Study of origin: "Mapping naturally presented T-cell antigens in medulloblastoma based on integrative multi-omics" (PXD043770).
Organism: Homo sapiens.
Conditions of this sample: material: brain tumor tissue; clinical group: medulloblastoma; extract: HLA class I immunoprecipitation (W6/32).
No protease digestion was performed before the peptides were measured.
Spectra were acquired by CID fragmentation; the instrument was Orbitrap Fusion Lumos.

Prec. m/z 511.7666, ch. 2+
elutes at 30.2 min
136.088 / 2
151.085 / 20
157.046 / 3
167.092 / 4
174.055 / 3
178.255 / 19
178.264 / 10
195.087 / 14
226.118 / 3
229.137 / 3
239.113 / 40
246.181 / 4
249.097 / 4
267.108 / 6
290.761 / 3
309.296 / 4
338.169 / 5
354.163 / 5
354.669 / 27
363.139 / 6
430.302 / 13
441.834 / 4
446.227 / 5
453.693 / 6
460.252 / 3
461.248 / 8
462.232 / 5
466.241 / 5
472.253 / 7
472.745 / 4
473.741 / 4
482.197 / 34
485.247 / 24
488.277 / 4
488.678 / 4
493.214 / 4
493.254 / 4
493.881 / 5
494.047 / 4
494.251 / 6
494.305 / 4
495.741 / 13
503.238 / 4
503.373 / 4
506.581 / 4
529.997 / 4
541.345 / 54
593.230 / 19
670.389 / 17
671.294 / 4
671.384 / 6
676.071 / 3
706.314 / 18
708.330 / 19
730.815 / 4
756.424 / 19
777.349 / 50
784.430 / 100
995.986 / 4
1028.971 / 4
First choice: HENPDLAKV
Confidence: 98%
Modifications: none
Molecular formula: C44H71N13O15
Error: -0.6 ppm
Matched intensity: 26%
Bond coverage: 4 of 8
Organism: Homo sapiens
Fragment annotation:
136.088 / 2 (none)
151.085 / 20 (none)
157.046 / 3 (none)
167.092 / 4 (none)
174.055 / 3 (none)
178.255 / 19 (none)
178.264 / 10 (none)
195.087 / 14 (none)
226.118 / 3 (none)
229.137 / 3 (none)
239.113 / 40 (a2)
246.181 / 4 (y2)
249.097 / 4 (b2-H2O)
267.108 / 6 (b2)
290.761 / 3 (none)
309.296 / 4 (none)
338.169 / 5 (none)
354.163 / 5 (none)
354.669 / 27 (none)
363.139 / 6 (b3-H2O)
430.302 / 13 (y4)
441.834 / 4 (none)
446.227 / 5 (none)
453.693 / 6 (none)
460.252 / 3 (none)
461.248 / 8 (none)
462.232 / 5 (none)
466.241 / 5 (none)
472.253 / 7 (none)
472.745 / 4 (none)
473.741 / 4 (none)
482.197 / 34 (none)
485.247 / 24 (none)
488.277 / 4 (none)
488.678 / 4 (none)
493.214 / 4 (none)
493.254 / 4 (none)
493.881 / 5 (none)
494.047 / 4 (none)
494.251 / 6 (none)
494.305 / 4 (none)
495.741 / 13 (none)
503.238 / 4 (none)
503.373 / 4 (none)
506.581 / 4 (none)
529.997 / 4 (none)
541.345 / 54 (none)
593.230 / 19 (b5)
670.389 / 17 (none)
671.294 / 4 (none)
671.384 / 6 (none)
676.071 / 3 (none)
706.314 / 18 (b6)
708.330 / 19 (none)
730.815 / 4 (none)
756.424 / 19 (y7)
777.349 / 50 (b7)
784.430 / 100 (none)
995.986 / 4 (none)
1028.971 / 4 (none)
Likely also present: THNEPGVRL, charge 2, m/z 511.77; its peaks: b4 482.197, y5 541.345, y6 670.389, y7 784.430